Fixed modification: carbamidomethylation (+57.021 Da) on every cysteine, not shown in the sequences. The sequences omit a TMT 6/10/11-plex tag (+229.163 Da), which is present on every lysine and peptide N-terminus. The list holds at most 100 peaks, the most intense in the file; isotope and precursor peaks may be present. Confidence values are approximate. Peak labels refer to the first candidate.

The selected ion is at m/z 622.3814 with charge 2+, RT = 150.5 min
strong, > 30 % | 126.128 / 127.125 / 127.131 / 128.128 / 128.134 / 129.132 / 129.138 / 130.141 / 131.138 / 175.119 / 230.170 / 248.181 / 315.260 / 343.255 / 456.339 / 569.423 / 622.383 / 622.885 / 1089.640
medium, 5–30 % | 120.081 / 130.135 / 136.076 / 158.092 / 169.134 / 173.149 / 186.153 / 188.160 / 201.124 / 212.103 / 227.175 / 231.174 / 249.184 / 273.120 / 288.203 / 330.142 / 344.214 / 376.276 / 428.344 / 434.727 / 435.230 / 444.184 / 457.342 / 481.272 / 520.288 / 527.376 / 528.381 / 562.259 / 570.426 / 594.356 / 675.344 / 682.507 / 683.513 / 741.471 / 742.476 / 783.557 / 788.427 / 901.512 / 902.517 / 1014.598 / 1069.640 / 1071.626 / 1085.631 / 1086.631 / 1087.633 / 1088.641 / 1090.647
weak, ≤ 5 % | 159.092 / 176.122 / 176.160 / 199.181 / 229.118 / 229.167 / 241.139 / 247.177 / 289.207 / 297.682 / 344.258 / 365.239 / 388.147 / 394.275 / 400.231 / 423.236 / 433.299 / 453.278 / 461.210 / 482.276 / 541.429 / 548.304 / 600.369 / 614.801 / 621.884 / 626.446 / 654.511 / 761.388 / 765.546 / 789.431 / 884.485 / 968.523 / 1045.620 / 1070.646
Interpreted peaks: y1 +R at 175.119, y4 +NGD at 461.210, y5 +T at 562.259, y6 +L at 675.344, y7 +L at 788.427, y8 +L at 901.512, b1 +L at 343.255, b2 +L at 456.339, b3 +L at 569.423, b4 +L at 682.507, b5 +T at 783.557, b8 +NGD at 1069.640, y1-NH3 at 158.092, y2-NH3 at 273.120, y3-NH3 at 330.142, y4-NH3 at 444.184, y8-NH3 at 884.485, b5-H2O at 765.546, a1 at 315.260, a2 at 428.344, a3 at 541.429, a4 at 654.511, precursor++ at 622.383, int LL-CO at 199.181, int LL at 227.175, int TNGD at 388.147, tag ion at 230.170, reporter ion at 126.128, reporter ion at 127.125, reporter ion at 127.131, reporter ion at 128.128, reporter ion at 128.134, reporter ion at 129.132, reporter ion at 129.138, reporter ion at 130.135, reporter ion at 130.141, reporter ion at 131.138, y1 13C at 176.122, tag ion 13C at 231.174, b1 13C at 344.258, b2 13C at 457.342, b3 13C at 570.426, precursor++ 13C at 622.885, b4 13C at 683.513, y7 13C at 789.431, y8 13C at 902.517, b8 13C at 1070.646
Potential peptides:
#1 LLLLTNGDR | 99%
PTMs: only the fixed ones
Formula: C52[13C]4H99N14[15N]O16
Error: -1.3 ppm
Protein: N-acylneuraminate-9-phosphatase (NANP, Q8TBE9)
Residues: 127-135
Species: Homo sapiens
Order not shown by the fragments: N6-D8

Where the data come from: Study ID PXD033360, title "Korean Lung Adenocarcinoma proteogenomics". Source species: Homo sapiens. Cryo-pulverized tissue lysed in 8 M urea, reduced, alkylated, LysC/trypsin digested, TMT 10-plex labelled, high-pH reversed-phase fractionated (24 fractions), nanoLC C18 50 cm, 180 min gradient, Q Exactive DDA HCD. Conditions of this sample: material: lung tissue; clinical group: never-smoker lung adenocarcinoma without EGFR or ALK alteration; extract: tryptic peptides, high-pH reversed-phase fraction, global proteome; fraction: 3. The enzyme used for digestion was trypsin. Precursors were fragmented using HCD; instrument: Q Exactive.